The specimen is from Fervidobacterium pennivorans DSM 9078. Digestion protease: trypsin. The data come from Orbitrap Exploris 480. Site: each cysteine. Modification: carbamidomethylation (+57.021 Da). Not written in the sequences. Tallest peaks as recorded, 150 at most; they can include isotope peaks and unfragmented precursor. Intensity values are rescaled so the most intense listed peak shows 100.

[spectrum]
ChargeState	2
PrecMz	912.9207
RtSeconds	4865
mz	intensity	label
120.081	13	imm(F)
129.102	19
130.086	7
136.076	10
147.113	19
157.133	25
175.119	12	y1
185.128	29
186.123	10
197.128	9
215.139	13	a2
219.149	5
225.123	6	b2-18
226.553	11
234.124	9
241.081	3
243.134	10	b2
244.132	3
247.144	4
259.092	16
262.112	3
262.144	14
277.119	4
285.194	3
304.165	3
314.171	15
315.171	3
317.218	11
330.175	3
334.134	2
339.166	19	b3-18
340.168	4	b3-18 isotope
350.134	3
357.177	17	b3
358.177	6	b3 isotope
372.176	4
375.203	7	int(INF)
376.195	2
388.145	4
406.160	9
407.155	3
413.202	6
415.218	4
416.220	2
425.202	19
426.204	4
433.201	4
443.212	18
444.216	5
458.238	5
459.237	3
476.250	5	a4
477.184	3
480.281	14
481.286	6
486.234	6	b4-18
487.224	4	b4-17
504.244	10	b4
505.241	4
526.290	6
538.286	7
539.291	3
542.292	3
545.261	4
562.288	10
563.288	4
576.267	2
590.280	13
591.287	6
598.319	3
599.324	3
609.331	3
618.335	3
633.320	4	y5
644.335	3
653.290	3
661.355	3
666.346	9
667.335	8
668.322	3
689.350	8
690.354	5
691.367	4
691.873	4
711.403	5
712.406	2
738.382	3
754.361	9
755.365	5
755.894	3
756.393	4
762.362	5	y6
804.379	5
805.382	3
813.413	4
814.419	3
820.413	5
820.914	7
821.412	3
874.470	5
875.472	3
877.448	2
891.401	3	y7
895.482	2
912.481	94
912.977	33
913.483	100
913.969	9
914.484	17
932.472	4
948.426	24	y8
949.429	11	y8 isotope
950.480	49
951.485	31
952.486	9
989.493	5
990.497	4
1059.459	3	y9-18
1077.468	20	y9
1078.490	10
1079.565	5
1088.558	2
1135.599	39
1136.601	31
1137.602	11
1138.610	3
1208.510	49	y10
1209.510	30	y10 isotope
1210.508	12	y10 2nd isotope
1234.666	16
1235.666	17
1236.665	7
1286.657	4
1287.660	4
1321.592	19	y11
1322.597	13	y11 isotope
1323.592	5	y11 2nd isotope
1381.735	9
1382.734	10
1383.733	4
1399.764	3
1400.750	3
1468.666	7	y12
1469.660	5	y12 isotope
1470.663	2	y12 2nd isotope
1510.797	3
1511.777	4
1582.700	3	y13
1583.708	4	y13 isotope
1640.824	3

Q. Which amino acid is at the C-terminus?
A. R, arginine.

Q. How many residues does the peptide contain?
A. Peptide length = 15 residues.

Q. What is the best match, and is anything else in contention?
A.
  EINFIMEGEETELDR | very strong

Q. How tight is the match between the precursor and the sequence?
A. Theoretical m/z 912.9196; mass error +1.2 ppm.

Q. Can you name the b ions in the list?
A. b2, b3 and b4.